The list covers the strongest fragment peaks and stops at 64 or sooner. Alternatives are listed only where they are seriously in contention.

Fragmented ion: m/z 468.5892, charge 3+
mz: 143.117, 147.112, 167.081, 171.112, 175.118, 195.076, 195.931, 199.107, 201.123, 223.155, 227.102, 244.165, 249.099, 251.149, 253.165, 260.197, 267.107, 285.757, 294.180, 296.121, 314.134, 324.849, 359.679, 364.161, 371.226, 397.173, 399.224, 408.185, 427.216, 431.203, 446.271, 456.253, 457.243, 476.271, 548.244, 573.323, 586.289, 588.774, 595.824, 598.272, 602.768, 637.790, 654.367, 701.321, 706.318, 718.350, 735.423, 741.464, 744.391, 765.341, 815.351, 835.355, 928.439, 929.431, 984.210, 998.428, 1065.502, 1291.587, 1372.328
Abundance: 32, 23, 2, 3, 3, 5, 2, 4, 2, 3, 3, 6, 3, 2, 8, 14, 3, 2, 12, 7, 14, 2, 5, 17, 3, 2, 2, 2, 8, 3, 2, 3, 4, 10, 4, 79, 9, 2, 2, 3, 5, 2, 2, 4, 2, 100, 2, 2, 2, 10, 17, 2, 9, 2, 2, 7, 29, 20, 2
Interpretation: [Carbamidomethyl]-LREFDLPSELK
Reliability: possible, 55%
Other contenders: LRE[Carbamidomethyl]FDLPSELK (unlikely, 35%)
From protein: Uterine Lumin Expressed/locailized (ule-5, Q9XWT3)
Organism: Caenorhabditis elegans
Peak annotations for the first candidate:
a1	143.117
y1	147.112
b1	171.112
y2	260.197
internal PSE-H2O	296.121
internal PSE	314.134
b5++	359.679
y3-H2O	371.226
internal LPSE	427.216
b3	456.253
y4	476.271
internal REFD	548.244
y5	573.323
b5-NH3	701.321
b5	718.350

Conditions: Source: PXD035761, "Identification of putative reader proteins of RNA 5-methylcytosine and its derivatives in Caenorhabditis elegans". Organism: Caenorhabditis elegans. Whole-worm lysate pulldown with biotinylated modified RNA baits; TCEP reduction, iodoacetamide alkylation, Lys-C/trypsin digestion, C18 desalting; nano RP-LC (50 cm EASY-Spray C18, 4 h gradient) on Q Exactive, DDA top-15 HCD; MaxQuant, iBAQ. Sample conditions: material: whole worm lysate, RNA bait pulldown; time: gravid adult; medium: NGM plates with E. coli HB101. Protease for the digest: trypsin. MS used: Q Exactive. Where isotope peaks gave a fragment's charge, it was converted to its singly charged m/z.